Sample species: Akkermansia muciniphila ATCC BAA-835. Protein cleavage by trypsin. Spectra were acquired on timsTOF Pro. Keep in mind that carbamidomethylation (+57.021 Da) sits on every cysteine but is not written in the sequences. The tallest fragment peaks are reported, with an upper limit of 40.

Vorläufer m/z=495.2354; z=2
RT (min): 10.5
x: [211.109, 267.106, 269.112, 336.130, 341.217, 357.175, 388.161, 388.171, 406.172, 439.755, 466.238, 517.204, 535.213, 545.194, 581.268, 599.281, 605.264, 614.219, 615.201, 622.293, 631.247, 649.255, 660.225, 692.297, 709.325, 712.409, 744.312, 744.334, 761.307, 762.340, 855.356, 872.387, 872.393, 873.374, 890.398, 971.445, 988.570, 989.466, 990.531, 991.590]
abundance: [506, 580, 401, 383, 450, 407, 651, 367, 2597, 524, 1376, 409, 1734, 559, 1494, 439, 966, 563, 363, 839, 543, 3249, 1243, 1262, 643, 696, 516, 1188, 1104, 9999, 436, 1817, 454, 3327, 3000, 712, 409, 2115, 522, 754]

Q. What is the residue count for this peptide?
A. 8 residues.

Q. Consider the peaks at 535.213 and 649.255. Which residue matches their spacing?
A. Here the gap is 114.042, a match for asparagine (N) with its residue mass of 114.043.

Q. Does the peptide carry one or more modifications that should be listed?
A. No modifications to list.

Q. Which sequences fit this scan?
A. VQLNEHSY
Estimated probability: 99%

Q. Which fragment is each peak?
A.
762.34,y6+
873.37,y7-NH3+
649.26,y5+
890.40,y7+
406.17,y3+
989.47,p+
872.39,y7-H2O+
535.21,y4+
744.33,y6-H2O+
388.16,y3-H2O+
267.11,int EH
631.25,y5-H2O+
211.11,b2-NH3+
341.22,b3+
517.20,y4-H2O+
357.18,int LNE
269.11,y2+

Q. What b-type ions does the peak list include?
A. b3.